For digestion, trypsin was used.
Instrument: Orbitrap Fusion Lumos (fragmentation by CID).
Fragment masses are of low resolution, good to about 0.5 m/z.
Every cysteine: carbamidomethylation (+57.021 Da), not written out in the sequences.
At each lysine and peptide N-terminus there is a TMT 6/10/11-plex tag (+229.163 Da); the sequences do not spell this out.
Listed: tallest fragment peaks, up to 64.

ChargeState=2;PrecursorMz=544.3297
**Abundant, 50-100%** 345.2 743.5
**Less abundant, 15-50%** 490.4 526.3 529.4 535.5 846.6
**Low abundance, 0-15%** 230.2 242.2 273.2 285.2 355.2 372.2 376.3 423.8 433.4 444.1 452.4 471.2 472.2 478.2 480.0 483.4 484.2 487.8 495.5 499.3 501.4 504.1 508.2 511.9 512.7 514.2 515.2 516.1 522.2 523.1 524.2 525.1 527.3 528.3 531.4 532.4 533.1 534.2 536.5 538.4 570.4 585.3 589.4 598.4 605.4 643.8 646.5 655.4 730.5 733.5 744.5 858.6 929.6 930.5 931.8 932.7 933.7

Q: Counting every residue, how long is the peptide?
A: It contains 7 residues.

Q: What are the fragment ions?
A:
345.2,b1
376.3,y1
433.4,y2
490.4,y3
499.3,b3
535.5,parent-H2O 2+
570.4,a4
589.4,y4
598.4,b4
646.5,y5
655.4,b5
743.5,y6
744.5,y6 isotope

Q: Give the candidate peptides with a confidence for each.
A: DPGVGGK, probability 99%